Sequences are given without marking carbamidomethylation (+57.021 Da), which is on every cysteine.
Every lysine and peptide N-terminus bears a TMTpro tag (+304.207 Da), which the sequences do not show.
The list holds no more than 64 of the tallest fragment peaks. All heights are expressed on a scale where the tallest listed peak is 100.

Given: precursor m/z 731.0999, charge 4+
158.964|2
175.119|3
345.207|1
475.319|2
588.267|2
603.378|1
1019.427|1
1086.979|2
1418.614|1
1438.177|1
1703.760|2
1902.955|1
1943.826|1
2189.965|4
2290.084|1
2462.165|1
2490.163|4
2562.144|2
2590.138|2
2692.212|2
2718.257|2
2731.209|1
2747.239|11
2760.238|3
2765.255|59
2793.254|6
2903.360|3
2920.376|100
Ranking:
- GLQETQQERENEREEEAEQER (99%)
Mods: only the fixed ones; Molecular formula: C110[13C]7H190N36[15N]2O49; Monoisotopic mass: 2920.3719 Da; Backbone bonds with an ion: 10 of 20; Organism: Rattus norvegicus; Neutral mass: 2920.370 Da
Fragment annotation:
b18: 2490.163
y17: 2189.965
y1: 175.119
y9^2+: 588.267
b2: 475.319
y13: 1703.760
y17-NH3^2+: 1086.979
y15-NH3: 1943.826
y11: 1418.614
b16: 2290.084
a18: 2462.165
b3: 603.378
y8: 1019.427
b13: 1902.955

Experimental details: Material from Rattus norvegicus was analysed. The sample: material: hippocampus; time: young adult (8 weeks old at start); tmt mix: ethanol gavage and water gavage rats; fraction: 24. The peptides result from digestion with trypsin. Data were collected on Q Exactive HF.